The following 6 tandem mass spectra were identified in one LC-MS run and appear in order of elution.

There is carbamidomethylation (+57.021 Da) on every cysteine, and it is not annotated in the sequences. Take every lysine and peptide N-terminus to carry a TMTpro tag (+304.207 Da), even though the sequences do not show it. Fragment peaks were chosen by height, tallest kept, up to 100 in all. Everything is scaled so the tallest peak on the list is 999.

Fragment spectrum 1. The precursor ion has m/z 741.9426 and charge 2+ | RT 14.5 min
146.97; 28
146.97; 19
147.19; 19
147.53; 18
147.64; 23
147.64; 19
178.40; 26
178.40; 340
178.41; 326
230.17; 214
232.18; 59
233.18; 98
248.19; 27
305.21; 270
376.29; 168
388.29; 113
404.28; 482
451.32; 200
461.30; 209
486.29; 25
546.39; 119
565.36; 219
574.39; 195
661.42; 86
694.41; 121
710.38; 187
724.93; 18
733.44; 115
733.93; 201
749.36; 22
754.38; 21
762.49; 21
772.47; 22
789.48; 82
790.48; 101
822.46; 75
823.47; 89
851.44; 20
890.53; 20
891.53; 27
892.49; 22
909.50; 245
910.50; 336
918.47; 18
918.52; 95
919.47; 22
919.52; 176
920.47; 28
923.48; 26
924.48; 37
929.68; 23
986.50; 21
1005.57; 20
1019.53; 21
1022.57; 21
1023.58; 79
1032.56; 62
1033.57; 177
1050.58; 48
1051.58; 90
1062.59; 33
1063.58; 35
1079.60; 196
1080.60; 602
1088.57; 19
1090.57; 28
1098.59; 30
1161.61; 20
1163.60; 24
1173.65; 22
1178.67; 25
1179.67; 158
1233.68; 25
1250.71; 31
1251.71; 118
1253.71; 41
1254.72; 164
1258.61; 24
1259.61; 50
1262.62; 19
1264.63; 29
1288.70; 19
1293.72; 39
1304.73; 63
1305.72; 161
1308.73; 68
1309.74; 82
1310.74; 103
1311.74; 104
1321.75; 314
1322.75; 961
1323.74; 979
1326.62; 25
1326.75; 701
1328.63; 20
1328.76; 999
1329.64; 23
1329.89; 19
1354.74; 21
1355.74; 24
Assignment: VGISQENK (0.99)
Interpreted peaks: 305.21 is intact tag, 376.29 is a1+, 404.28 is b1+, 451.32 is y1+, 461.30 is b2+, 546.39 is a3+, 565.36 is y2+, 574.39 is b3+, 661.42 is b4+, 694.41 is y3+, 789.48 is b5+, 822.46 is y4+, 890.53 is a6+, 909.50 is y5+, 918.52 is b6+, 1022.57 is y6+, 1032.56 is b7+, 1079.60 is y7+

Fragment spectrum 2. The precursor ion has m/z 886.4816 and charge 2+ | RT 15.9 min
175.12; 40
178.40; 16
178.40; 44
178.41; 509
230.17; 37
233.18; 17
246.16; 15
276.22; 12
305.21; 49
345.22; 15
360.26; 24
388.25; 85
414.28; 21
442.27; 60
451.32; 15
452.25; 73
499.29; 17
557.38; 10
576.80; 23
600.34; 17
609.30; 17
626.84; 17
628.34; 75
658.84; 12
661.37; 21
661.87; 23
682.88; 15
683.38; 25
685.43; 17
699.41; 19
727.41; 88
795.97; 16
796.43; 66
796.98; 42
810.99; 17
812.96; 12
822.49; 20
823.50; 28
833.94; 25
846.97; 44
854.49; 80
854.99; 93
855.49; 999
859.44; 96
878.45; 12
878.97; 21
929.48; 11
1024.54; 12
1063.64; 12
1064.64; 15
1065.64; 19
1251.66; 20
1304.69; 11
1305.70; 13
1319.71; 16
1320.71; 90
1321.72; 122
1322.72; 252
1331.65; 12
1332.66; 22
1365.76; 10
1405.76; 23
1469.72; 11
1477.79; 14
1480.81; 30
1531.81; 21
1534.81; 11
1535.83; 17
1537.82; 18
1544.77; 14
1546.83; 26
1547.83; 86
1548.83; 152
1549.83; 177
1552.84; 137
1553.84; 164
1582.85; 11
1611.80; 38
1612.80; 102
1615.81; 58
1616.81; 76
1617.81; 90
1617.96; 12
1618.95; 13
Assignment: M[Oxidation]PCQLHQVIVAR (0.90)
Interpreted peaks: 175.12 is y1+, 246.16 is y2+, 305.21 is intact tag, 345.22 is y3+, 452.25 is b1+, 557.38 is y5+, 685.43 is y6+, 822.49 is y7+, 854.49 is prec-CH4SO++, 854.99 is prec-CH4SO++ M+1, 1063.64 is y9+, 1064.64 is y9+ M+1, 1065.64 is y9+ M+2, 1320.71 is y11+, 1321.72 is y11+ M+1

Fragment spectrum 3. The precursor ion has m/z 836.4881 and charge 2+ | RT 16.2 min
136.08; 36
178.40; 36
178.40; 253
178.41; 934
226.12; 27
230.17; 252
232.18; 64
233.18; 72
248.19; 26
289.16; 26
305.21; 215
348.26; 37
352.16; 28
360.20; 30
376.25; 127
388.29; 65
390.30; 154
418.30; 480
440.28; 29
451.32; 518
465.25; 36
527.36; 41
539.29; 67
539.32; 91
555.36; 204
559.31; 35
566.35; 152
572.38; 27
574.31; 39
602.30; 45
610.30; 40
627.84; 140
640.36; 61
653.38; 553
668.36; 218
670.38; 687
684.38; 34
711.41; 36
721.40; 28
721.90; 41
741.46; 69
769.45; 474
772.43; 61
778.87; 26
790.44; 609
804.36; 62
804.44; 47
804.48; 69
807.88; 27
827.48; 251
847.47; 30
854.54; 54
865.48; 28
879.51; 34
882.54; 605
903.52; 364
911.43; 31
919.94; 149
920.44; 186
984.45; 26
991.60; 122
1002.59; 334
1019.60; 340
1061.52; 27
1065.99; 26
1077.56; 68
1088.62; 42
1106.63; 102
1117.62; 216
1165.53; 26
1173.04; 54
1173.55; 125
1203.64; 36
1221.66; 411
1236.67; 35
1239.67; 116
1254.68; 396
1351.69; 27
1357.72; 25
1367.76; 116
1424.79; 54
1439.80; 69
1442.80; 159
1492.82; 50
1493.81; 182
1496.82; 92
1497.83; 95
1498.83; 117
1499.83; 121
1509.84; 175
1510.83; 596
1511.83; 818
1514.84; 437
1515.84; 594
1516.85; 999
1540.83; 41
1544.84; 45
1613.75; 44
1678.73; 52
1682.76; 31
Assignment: LHDVLHSDK (0.99)
Interpreted peaks: 305.21 is intact tag, 352.16 is internal HDV, 390.30 is a1+, 418.30 is b1+, 451.32 is y1+, 465.25 is internal HDVL, 527.36 is a2+, 555.36 is b2+, 559.31 is y7++, 566.35 is y2+, 627.84 is y8++, 653.38 is y3+, 670.38 is b3+, 741.46 is a4+, 769.45 is b4+, 772.43 is y4-H2O+, 790.44 is y4+, 827.48 is prec-H2O++, 854.54 is a5+, 882.54 is b5+, 903.52 is y5+, 991.60 is a6+, 1002.59 is y6+, 1019.60 is b6+, 1088.62 is b7-H2O+, 1106.63 is b7+, 1117.62 is y7+, 1203.64 is b8-H2O+, 1221.66 is b8+, 1236.67 is y8-H2O+, 1254.68 is y8+

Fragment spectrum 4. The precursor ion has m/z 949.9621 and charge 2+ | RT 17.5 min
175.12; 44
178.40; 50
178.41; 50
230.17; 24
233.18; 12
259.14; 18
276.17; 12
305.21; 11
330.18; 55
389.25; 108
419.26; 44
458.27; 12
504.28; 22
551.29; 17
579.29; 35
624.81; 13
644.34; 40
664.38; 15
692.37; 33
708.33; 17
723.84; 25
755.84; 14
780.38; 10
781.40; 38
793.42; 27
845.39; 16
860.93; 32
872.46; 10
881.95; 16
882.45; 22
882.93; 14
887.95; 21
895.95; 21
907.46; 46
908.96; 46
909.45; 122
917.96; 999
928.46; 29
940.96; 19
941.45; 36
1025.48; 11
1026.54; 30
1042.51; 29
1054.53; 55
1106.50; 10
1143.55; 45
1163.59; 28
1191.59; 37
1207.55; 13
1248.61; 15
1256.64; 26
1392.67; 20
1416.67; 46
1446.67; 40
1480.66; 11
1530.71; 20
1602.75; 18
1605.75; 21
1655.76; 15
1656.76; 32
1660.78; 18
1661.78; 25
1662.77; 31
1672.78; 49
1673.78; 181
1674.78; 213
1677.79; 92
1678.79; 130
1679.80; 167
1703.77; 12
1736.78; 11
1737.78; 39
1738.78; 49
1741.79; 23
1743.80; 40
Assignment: NCLTNFHGM[Oxidation]DLTR (0.99)
Interpreted peaks: 175.12 is y1+, 259.14 is y2-NH3+, 276.17 is y2+, 305.21 is intact tag, 389.25 is y3+, 419.26 is b1+, 504.28 is y4+, 551.29 is a2+, 579.29 is b2+, 624.81 is b8++, 644.34 is y6-CH4SO+, 664.38 is a3+, 692.37 is b3+, 708.33 is y6+, 755.84 is b10++, 781.40 is y7-CH4SO+, 793.42 is b4+, 845.39 is y7+, 907.46 is b5+, 917.96 is prec-CH4SO++, 928.46 is y8-CH4SO+, 940.96 is prec-H2O++, 941.45 is prec-NH3++, 1026.54 is a6+, 1042.51 is y9-CH4SO+, 1054.53 is b6+, 1106.50 is y9+, 1143.55 is y10-CH4SO+, 1163.59 is a7+, 1191.59 is b7+, 1207.55 is y10+, 1248.61 is b8+, 1256.64 is y11-CH4SO+, 1416.67 is y12-CH4SO+, 1446.67 is b10-CH4SO+, 1480.66 is y12+, 1605.75 is b11-H2O+

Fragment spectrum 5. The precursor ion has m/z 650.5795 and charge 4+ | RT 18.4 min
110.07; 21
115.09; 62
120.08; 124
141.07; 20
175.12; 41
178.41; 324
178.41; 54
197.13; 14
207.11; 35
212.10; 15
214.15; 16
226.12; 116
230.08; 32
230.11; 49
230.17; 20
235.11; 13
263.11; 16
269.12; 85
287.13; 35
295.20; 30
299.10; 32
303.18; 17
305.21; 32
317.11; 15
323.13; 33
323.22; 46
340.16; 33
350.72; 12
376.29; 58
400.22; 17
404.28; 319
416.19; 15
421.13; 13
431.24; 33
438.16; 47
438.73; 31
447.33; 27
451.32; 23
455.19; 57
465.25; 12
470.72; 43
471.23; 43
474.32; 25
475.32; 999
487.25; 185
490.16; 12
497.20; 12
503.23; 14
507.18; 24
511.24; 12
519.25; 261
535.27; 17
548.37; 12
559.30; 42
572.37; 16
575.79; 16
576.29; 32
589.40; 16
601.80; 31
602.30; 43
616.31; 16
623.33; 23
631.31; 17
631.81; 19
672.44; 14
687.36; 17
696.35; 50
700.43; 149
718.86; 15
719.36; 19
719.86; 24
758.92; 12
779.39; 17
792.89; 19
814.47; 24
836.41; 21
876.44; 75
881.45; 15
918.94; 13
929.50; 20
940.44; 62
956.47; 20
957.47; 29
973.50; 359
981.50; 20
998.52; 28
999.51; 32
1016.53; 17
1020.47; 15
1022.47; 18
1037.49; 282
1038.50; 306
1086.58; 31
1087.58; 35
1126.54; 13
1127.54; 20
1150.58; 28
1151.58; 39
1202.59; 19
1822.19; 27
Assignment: VAPQNDSFGTQLPPM[Oxidation]HQQQR (0.99)
Interpreted peaks: 110.07 is immonium H, 120.08 is immonium F, 175.12 is y1+, 207.11 is internal SF-CO, 212.10 is internal TQ-H2O, 226.12 is internal PQ, 230.08 is internal ND, 230.11 is internal TQ, 235.11 is internal SF, 269.12 is internal GTQ-H2O, 287.13 is internal GTQ, 299.10 is internal NDS-H2O, 303.18 is y2+, 305.21 is intact tag, 317.11 is internal NDS, 340.16 is internal PQN, 376.29 is a1+, 400.22 is internal GTQL, 404.28 is b1+, 431.24 is y3+, 438.73 is y7-CH4SO++, 447.33 is a2+, 455.19 is internal PQND, 470.72 is y7++, 471.23 is y7++ M+1, 475.32 is b2+, 487.25 is y8-CH4SO++, 519.25 is y8++, 559.30 is y4+, 572.37 is b3+, 575.79 is y9++, 631.31 is y10-NH3++, 631.81 is y10-NH3++ M+1, 672.44 is a4+, 696.35 is y5+, 700.43 is b4+, 718.86 is y12++, 719.36 is y12++ M+1, 719.86 is y12++ M+2, 779.39 is y6-CH4SO+, 814.47 is b5+, 876.44 is y7-CH4SO+, 929.50 is b6+, 940.44 is y7+, 973.50 is y8-CH4SO+, 998.52 is b7-H2O+, 999.51 is b7-NH3+, 1016.53 is b7+, 1020.47 is y8-NH3+, 1037.49 is y8+, 1038.50 is y8+ M+1, 1086.58 is y9-CH4SO+, 1087.58 is y9-CH4SO+ M+1, 1150.58 is y9+, 1151.58 is y9+ M+1

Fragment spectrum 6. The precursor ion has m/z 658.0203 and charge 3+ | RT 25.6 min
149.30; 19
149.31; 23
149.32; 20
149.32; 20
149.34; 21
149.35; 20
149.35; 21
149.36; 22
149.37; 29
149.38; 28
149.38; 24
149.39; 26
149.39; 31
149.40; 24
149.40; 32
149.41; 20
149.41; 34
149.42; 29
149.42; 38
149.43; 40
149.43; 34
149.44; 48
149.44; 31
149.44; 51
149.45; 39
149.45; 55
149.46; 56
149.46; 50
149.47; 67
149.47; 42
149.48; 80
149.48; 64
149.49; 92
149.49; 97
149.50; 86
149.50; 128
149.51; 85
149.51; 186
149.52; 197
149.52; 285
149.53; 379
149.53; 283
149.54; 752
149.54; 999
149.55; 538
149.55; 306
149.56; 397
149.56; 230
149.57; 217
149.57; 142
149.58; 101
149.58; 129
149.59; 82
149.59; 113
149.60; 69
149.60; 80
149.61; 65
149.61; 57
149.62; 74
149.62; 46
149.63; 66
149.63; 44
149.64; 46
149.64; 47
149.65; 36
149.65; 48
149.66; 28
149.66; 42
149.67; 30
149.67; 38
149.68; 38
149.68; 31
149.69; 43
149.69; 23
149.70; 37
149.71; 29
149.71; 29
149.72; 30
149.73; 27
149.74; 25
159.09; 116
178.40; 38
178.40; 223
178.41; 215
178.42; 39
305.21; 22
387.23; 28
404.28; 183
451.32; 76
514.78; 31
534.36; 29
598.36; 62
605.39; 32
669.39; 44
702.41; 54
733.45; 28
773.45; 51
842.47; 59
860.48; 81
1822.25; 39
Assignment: VPSNASWEQAM[Oxidation]K (0.90)
Interpreted peaks: 159.09 is immonium W, 305.21 is intact tag, 404.28 is b1+, 451.32 is y1+, 534.36 is y2-CH4SO+, 598.36 is y2+, 605.39 is y3-CH4SO+, 669.39 is y3+, 702.41 is b4+, 733.45 is y4-CH4SO+, 773.45 is b5+, 842.47 is b6-H2O+, 860.48 is b6+

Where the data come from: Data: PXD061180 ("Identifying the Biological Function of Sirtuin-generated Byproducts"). The origin of the sample is Homo sapiens. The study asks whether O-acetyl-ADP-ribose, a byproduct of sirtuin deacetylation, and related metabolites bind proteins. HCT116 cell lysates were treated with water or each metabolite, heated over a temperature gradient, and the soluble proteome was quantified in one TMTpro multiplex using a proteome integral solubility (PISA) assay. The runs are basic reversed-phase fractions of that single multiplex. Sample conditions: strain: HCT116; material: cell lysate; extract: soluble fraction after 48-58 °C heat gradient; multiplexed treatments: water control, O-acetyl-ADP-ribose, ADP-ribose, nicotinamide, NAD, AMP (1 mM each). The digest was prepared with trypsin. The spectra come from Orbitrap Fusion Lumos, and fragmentation was by HCD.